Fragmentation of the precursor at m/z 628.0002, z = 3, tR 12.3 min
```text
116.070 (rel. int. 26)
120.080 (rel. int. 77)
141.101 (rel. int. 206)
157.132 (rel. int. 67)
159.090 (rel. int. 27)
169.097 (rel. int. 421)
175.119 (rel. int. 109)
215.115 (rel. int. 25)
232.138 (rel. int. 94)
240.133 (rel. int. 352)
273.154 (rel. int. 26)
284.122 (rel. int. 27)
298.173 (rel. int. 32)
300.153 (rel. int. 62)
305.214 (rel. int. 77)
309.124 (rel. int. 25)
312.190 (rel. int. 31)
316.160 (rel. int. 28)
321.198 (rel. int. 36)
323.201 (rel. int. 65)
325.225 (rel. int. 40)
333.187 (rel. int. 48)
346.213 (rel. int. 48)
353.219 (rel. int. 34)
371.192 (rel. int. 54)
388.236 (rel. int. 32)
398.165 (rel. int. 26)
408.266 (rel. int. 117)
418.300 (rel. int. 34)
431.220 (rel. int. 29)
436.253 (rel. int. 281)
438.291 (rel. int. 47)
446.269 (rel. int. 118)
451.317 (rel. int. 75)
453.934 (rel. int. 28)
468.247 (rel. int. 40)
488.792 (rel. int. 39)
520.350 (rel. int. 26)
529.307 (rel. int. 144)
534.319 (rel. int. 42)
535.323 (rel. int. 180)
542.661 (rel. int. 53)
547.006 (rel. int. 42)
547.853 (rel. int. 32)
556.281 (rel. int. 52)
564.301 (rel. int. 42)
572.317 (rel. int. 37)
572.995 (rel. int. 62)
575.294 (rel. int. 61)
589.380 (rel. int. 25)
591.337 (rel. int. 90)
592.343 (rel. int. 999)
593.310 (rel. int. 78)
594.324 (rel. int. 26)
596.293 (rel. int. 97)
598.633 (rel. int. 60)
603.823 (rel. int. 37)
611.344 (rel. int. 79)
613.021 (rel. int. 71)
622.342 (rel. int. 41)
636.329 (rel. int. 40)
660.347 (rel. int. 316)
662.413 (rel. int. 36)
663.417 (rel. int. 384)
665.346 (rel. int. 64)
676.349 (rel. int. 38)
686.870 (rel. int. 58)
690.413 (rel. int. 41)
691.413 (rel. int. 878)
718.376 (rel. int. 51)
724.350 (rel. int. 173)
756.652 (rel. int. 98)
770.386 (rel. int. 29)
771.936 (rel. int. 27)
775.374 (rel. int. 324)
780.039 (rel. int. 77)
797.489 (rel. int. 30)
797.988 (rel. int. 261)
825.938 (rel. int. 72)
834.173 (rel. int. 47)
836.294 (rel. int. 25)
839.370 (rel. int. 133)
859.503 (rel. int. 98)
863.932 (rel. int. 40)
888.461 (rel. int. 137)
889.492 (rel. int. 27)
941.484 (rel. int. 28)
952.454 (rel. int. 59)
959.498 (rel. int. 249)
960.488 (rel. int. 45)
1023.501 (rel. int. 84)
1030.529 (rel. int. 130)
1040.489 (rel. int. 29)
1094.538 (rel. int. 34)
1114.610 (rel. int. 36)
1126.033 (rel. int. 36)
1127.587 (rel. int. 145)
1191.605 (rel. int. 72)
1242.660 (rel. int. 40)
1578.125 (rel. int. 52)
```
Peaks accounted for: 175.119: y1 | 232.138: y2 | 333.187: y3 | 446.269: y4 | 593.310: y5 | 724.350: y6 | 839.370: y7 | 952.454: y8 | 1023.501: y9 | 1094.538: y10 | 1191.605: y11 | 596.293: y11++ | 436.253: b1 | 535.323: b2 | 592.343: b3 | 691.413: b4 | 859.503: b6 | 215.115: y2-NH3 | 316.160: y3-NH3 | 529.307: y5-CH4SO | 575.294: y5-H2O | 660.347: y6-CH4SO | 775.374: y7-CH4SO | 888.461: y8-CH4SO | 959.498: y9-CH4SO | 1030.529: y10-CH4SO | 1127.587: y11-CH4SO | 564.301: y11-CH4SO++ | 665.346: y13-H2O++ | 408.266: a1 | 663.417: a4 | 240.133: int(PAA) | 300.153: int(ALD) | 353.219: int(VGVP) | 371.192: int(AALD) | 468.247: int(PAALD) | 305.214: whole tag
Peptide candidates: {"(tmtpro)-MVGVPAALDMM(ox)LTGR": "highly likely"}
PTMs: a TMTpro tag on the N-terminus and oxidation on M11; Share of listed intensity explained: 64%; Bonds covered: 14 of 14; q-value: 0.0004; Protein match: Trifunctional enzyme subunit alpha, mitochondrial (HADHA, P40939)

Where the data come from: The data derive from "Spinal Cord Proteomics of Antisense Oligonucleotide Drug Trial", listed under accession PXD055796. The sample is from Homo sapiens. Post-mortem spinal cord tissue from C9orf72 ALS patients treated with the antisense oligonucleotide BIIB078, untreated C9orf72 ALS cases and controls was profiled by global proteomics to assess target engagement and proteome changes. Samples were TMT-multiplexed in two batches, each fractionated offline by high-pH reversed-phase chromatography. Conditions of this sample: run type: fraction series; material: spinal cord tissue; extract: high-pH reversed-phase peptide fraction; fraction: 28. Protein digestion was performed with trypsin. Note that the data were acquired on Orbitrap Astral with HCD fragmentation.